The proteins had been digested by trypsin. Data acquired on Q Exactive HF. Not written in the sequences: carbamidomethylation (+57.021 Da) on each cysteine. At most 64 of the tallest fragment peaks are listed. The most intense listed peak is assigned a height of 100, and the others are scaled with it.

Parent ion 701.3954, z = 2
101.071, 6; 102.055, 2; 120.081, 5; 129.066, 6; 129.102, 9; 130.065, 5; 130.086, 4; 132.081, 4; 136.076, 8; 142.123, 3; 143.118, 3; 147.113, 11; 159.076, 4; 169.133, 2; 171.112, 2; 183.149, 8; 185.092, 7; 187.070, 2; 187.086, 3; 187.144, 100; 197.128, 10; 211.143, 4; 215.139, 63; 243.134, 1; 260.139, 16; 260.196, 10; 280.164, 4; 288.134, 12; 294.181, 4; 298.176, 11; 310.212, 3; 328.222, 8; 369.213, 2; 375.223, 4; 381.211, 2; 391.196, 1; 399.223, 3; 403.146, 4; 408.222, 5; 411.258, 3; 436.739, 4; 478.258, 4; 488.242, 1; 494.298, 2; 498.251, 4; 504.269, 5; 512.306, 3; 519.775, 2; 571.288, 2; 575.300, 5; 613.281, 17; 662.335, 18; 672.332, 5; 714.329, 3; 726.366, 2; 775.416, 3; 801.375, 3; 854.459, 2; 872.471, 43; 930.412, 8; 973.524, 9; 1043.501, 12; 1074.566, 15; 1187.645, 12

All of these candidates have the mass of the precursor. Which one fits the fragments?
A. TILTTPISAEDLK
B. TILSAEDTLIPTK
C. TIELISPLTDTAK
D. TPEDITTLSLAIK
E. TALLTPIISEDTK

TILTTPISAEDLK, choice A. Matching b and y ions: 14 for A, 5 for B, 3 for C, 2 for D and 1 for E.

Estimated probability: 99%
Matched peaks:
imm(E): 102.06
y1-H2O: 129.10
y1-NH3: 130.09
y1: 147.11
internal SA: 159.08
internal PI-CO: 183.15
a2: 187.14
b2-H2O: 197.13
internal PI: 211.14
b2: 215.14
y2: 260.20
internal PIS-H2O: 280.16
internal PIS: 298.18
b3-H2O: 310.21
b3: 328.22
internal PISA: 369.21
y3: 375.22
internal TPIS: 399.22
internal SAED: 403.15
b4-H2O: 411.26
y8++: 436.74
y9-H2O++: 478.26
internal PISAE: 498.25
y4: 504.27
b5-H2O: 512.31
y5: 575.30
internal PISAED: 613.28
y6: 662.34
y7: 775.42
y8-H2O: 854.46
y8: 872.47
y9: 973.52
y10: 1074.57
y11: 1187.65